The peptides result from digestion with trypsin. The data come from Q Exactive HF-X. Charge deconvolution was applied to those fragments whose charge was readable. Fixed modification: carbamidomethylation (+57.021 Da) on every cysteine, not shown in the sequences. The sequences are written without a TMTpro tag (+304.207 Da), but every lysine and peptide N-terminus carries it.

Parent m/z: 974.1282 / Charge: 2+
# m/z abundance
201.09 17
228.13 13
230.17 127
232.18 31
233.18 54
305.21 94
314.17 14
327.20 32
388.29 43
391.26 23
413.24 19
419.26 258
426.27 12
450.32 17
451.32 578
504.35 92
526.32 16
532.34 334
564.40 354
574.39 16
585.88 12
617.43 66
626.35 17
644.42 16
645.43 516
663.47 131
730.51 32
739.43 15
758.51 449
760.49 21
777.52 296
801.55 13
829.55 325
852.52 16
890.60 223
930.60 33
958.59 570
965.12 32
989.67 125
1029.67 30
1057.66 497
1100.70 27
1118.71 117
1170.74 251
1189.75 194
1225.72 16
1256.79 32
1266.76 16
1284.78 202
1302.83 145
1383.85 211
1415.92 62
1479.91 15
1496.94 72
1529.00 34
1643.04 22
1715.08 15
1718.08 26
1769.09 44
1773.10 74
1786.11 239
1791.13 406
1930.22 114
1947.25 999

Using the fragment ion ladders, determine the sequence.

Neutral precursor mass: 1946.242 Da, from m/z 974.1282 at charge 2+.

y series read C-terminus first; origin at water plus a proton (19.018):
y1 451.32: +432.30 = K(+304.21)
y2 564.40: +113.08 = L/I
y3 663.47: +99.07 = V
y4 777.52: +114.05 = N
y5 890.60: +113.08 = L/I
y6 989.67: +99.07 = V
y7 1118.71: +129.04 = E
y8 1189.75: +71.04 = A
y9 1302.83: +113.08 = L/I
y10 1415.92: +113.09 = L/I
y11 1529.00: +113.08 = L/I
Remaining mass between the last y ion and MH+: 418.25 = N with the terminal +304.21

Take a proton (1.007) as the start and read the b series from the N-terminus:
b1 419.26: +418.25 = N with the terminal +304.21
b2 532.34: +113.08 = L/I
b3 645.43: +113.09 = L/I
b4 758.51: +113.08 = L/I
b5 829.55: +71.04 = A
b6 958.59: +129.04 = E
b7 1057.66: +99.07 = V
b8 1170.74: +113.08 = L/I
b9 1284.78: +114.04 = N
b10 1383.85: +99.07 = V
b11 1496.94: +113.09 = L/I
What remains between the final b ion and the whole peptide (MH+, less water)? 432.30 = K(+304.21)

Spectrum assigned to NLLLAEVINVIK (calc. 1946.243 Da). Telling L from I takes more than these masses.

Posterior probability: 99%
Peak annotations:
y1 +K	451.32
y2 +I	564.40
y3 +V	663.47
y4 +N	777.52
y5 +I	890.60
y6 +V	989.67
y7 +E	1118.71
y8 +A	1189.75
y9 +L	1302.83
y10 +L	1415.92
y11 +L	1529.00
b1 +N	419.26
b2 +L	532.34
b3 +L	645.43
b4 +L	758.51
b5 +A	829.55
b6 +E	958.59
b7 +V	1057.66
b8 +I	1170.74
b9 +N	1284.78
b10 +V	1383.85
b11 +I	1496.94
y4-NH3	760.49
y7-H2O	1100.70
b11-NH3	1479.91
a1	391.26
a2	504.35
a3	617.43
a4	730.51
a5	801.55
a6	930.60
a7	1029.67
a9	1256.79
parent-H2O(2+)	965.12
parent	1947.25
int AE	201.09
int IN	228.13
int LAE	314.17
int VIN	327.20
int LAEV	413.24
int VINV	426.27
cleaved tag	305.21